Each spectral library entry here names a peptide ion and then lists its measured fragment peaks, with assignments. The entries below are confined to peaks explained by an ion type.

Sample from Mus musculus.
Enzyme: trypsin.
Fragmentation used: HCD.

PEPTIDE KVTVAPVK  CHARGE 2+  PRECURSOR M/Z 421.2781
129.102: 100 = y1-H2O; 72.081: 78 = immonium V
84.081: 52 = immonium K-NH3; 70.066: 36 = immonium P
147.113: 24 = y1; 343.234: 20 = y3
614.388: 16 = y6; 130.086: 13 = y1-NH3
414.271: 8 = y4; 101.108: 7 = a1
713.453: 6 = y7; 499.325: 5 = b5
412.766: 4 = parent-NH3²⁺; 211.144: 4 = b2-NH3
74.061: 4 = immonium T
Match confidence: confident, 98%

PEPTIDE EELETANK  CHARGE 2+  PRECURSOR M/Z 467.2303
433.241: 100 = y4; 562.283: 78 = y5
675.367: 61 = y6; 147.113: 44 = y1
544.273: 36 = y5-H2O; 261.156: 32 = y2
231.097: 31 = a2; 241.082: 31 = b2-H2O
673.298: 31 = b6; 243.134: 28 = int EL
332.193: 27 = y3; 354.166: 23 = b3-H2O
259.092: 23 = b2; 329.182: 21 = y6-H2O²⁺
215.139: 14 = int EL-CO; 338.186: 11 = y6²⁺
244.128: 10 = y2-NH3
Match confidence: confident, 99%